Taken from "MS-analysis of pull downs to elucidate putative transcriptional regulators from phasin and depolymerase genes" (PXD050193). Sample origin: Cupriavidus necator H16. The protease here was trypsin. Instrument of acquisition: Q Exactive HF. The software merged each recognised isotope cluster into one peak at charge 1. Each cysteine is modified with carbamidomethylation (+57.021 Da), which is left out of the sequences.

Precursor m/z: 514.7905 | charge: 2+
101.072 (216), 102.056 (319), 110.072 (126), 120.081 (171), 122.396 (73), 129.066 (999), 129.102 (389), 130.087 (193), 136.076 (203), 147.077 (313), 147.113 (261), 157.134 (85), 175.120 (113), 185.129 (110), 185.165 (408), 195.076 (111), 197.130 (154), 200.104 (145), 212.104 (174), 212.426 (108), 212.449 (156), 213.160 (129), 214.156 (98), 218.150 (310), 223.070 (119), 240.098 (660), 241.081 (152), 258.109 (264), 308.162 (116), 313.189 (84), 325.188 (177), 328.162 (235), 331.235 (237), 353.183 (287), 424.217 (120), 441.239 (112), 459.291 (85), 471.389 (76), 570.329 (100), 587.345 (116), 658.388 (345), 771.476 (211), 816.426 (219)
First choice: EQIAQQLAK, 0.99
Elemental formula: C44H77N13O15 | Calculated mass: 1027.5662 Da | Intensity explained: 53% | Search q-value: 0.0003 | Protein: Protein HflK (hflC2, Q0K969) | Location: 259-267 | Protein's organism: Cupriavidus necator | Precursor neutral mass: 1027.566 Da | Order not shown by the fragments: E1-Q2, A4-Q5
Fragment matches: 101.072 -> Q immonium; 102.056 -> a1; 129.102 -> y1-H2O; 130.087 -> y1-NH3; 147.113 -> y1; 157.134 -> internal-IA-CO; 185.129 -> internal-IA; 200.104 -> internal-AQ; 218.150 -> y2; 240.098 -> b2-H2O; 241.081 -> b2-NH3; 258.109 -> b2; 313.189 -> internal-QIA; 328.162 -> internal-AQQ; 331.235 -> y3; 353.183 -> b3-H2O; 424.217 -> b4-H2O; 459.291 -> y4; 570.329 -> y5-NH3; 658.388 -> y6; 771.476 -> y7